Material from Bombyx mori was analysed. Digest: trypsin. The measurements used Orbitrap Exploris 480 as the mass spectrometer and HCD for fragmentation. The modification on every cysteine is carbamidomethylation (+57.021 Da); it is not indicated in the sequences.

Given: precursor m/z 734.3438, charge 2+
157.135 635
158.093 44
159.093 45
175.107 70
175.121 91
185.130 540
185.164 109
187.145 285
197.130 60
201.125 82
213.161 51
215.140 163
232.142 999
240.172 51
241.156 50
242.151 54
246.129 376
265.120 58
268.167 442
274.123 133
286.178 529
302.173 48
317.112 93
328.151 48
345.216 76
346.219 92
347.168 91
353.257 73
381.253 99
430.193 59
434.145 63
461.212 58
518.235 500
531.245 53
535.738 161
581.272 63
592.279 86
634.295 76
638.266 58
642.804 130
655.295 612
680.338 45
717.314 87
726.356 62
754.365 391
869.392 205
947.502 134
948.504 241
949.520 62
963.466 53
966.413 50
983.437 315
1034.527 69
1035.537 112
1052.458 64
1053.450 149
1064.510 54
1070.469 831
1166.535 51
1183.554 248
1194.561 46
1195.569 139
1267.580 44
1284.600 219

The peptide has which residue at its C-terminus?
Arginine, R.

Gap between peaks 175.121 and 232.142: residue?
The gap amounts to 57.021; the matching residue is glycine (G) at residue mass 57.021.

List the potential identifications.
CLCSPGLVFSN[+0.9840]GR
Certainty: 0.99
Also possible: -

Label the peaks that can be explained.
232.14 is y2 | 268.17 is internal PGL | 246.13 is a2 | 869.39 is b8-H2O | 947.50 is y9 | 274.12 is b2 | 347.17 is y3 | 175.12 is y1 | 1034.53 is y10 | 581.27 is y5 | 1194.56 is y11 | 680.34 is y6 | 158.09 is y1-NH3

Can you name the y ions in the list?
y1, y2, y3, y5, y6, y9, y10 and y11.